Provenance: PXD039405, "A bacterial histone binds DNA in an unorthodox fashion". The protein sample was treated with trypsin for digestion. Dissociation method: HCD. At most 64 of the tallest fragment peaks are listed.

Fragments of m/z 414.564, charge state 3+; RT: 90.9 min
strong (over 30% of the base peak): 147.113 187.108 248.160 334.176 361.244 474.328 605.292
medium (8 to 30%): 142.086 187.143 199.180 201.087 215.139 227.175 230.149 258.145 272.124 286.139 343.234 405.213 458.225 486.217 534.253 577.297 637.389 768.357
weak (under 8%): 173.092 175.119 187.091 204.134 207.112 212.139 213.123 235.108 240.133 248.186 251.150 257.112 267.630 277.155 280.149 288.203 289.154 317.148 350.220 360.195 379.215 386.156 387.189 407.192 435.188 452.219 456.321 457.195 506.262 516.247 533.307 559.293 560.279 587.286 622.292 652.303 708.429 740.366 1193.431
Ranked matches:
1) FK(+58.01)AEAYILTK (prob. 70%)
Fragment annotation: y_1 at 147.11; internal AE-CO at 173.09; internal LT-CO at 187.14; internal IL-CO at 199.18; internal AE at 201.09; internal AY-CO at 207.11; internal LT at 215.14; internal IL at 227.18; y_2-H2O at 230.15; internal AY at 235.11; y_2 at 248.16; internal K(+58.01)A at 258.15; b_4++ at 267.63; internal AEA at 272.12; internal YI at 277.16; b_2-NH3 at 317.15; b_2 at 334.18; y_3-H2O at 343.23; y_3 at 361.24; internal K(+58.01)AE at 387.19; b_3 at 405.21; internal AEAY at 435.19; y_4-H2O at 456.32; internal K(+58.01)AEA at 458.23; y_4 at 474.33; a_4 at 506.26; b_4-H2O at 516.25; b_4 at 534.25; a_5 at 577.30; b_5-H2O at 587.29; b_5 at 605.29; y_5 at 637.39; y_6 at 708.43; b_6 at 768.36